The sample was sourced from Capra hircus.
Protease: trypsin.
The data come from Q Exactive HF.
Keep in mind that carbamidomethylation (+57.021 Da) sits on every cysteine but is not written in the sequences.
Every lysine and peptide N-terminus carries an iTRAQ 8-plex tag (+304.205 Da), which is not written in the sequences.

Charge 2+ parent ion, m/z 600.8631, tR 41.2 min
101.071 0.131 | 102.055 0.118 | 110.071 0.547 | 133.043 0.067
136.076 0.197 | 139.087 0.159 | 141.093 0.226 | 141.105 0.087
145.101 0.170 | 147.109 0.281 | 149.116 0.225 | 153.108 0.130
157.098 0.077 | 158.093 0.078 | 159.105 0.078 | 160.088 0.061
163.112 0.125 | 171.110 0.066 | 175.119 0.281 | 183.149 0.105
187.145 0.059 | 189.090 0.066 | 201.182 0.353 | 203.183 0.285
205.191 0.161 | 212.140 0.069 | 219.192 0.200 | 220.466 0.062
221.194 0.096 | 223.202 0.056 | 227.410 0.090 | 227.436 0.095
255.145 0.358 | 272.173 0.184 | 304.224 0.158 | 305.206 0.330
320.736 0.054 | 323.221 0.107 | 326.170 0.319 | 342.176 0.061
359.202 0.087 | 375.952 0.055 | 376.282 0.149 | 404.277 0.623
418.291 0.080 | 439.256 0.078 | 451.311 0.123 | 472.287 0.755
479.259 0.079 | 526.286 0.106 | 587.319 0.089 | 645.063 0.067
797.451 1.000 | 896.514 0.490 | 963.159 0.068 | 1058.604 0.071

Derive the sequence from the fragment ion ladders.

Neutral mass 1199.712 Da (precursor m/z 600.8631, 2+).

y ladder from the C-terminus, baseline water + proton = 19.018:
y1 175.119: +156.101 = R
y2 272.173: +97.054 = P
y3 359.202: +87.029 = S
y4 472.287: +113.085 = L/I
y5 587.319: +115.032 = D
y7 797.451: +210.132 = tentatively L/I + P, order unknown
Between the last y ion and the whole peptide (MH+): 403.27 = V with the terminal +304.21

Result: V[210.132 Da]DLSPR, incomplete where a mass is shown. Mass does not tell L from I, so L stands for either.

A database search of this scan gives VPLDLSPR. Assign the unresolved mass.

210.132: PL, 210.137 by calculation
Whole peptide: calculated 1199.718 Da, measured 1199.712.

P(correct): 0.99
Fragment ions: [(158.093, "y(1)-NH3"), (175.119, "y(1)"), (255.145, "y(2)-NH3"), (272.173, "y(2)"), (326.170, "internal PLD"), (342.176, "y(3)-NH3"), (359.202, "y(3)"), (376.282, "a(1)"), (404.277, "b(1)"), (439.256, "internal PLDL"), (472.287, "y(4)"), (526.286, "internal PLDLS"), (587.319, "y(5)"), (797.451, "y(7)")]